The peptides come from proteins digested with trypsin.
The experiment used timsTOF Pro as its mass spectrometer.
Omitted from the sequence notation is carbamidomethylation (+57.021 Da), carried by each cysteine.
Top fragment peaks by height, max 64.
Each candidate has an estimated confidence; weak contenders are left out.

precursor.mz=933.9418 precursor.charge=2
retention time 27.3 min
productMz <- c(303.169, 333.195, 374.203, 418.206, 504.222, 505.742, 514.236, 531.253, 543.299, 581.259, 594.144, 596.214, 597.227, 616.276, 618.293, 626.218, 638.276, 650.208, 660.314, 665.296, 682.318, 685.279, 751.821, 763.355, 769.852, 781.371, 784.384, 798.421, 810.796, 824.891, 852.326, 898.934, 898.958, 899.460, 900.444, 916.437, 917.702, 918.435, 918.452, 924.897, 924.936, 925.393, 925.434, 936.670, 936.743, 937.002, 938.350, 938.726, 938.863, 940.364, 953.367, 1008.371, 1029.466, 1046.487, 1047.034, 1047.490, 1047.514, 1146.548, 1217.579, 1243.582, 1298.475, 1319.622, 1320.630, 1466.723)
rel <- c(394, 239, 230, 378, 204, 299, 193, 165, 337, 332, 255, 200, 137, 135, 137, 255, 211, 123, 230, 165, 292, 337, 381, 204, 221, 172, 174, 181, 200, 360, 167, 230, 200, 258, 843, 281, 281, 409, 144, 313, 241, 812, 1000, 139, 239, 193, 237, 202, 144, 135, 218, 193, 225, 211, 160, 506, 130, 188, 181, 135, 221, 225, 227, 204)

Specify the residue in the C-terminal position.
That is arginine (R).

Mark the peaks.
303.169 -> y2, 418.206 -> y3, 581.259 -> y4, 682.318 -> y5, 781.371 -> y6, 918.435 -> y7, 1046.487 -> y8, 1319.622 -> y11, 660.314 -> y11++, 824.891 -> y14++, 665.296 -> y5-NH3, 763.355 -> y6-H2O, 900.444 -> y7-H2O, 1029.466 -> y8-NH3, 924.936 -> precursor-H2O++, 925.434 -> precursor-NH3++, 1320.630 -> y11 iso1

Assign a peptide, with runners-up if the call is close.
  AFLSESSVQHVTYDQR | 99%

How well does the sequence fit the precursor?
By calculation the m/z is 933.9527, which means an error of -11.6 ppm.

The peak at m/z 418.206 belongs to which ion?
What appears at m/z 418.206 is y3, namely the last 3 residues (DQR), charge 1+.

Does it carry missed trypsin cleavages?
None were missed.

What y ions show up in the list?
y2, y3, y4, y5, y6, y7, y8, y11 and y14.